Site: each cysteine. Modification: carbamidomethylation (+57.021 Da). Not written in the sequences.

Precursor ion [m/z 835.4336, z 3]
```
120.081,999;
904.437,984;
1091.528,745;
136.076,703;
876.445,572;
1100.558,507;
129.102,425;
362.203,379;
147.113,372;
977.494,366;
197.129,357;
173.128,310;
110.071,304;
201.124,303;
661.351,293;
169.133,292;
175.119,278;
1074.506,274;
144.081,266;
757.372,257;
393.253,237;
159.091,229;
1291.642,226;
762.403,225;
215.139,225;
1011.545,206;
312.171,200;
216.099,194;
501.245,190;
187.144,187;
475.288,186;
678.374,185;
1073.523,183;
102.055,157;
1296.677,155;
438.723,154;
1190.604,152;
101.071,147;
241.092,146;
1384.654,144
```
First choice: [Formyl]-WILQMGFPVITVNTNTGEISQK
Estimated confidence: 70%
Runners-up: other, probability 30%
Identified fragments: {"147.113": "y1+ +K", "362.203": "y3+ +SQ", "475.288": "y4+ +I", "661.351": "y6+ +GE", "762.403": "y7+ +T", "876.445": "y8+ +N", "438.723": "y8++", "977.494": "y9+ +T", "1091.528": "y10+ +N", "1190.604": "y11+ +V", "1291.642": "y12+ +T", "757.372": "b6+", "904.437": "b7+ +F", "1100.558": "b9+ +PV", "129.102": "y1-H2O+", "1073.523": "y10-H2O+", "1074.506": "y10-NH3+", "1296.677": "b11-H2O+", "169.133": "int. PV-CO", "173.128": "int. TV-CO", "187.144": "int. IT-CO", "197.129": "int. PV", "201.124": "int. TV", "215.139": "int. IT", "216.099": "int. NT", "101.071": "immonium Q", "102.055": "immonium E", "120.081": "immonium F", "159.091": "immonium W"}

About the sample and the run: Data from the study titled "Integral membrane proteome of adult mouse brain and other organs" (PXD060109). The sample under study is from Mus musculus. Experimental condition: genotype: wild type; material: kidney; extract: integral membrane fraction (carbonate-extracted); time: adult. The digestion used trypsin.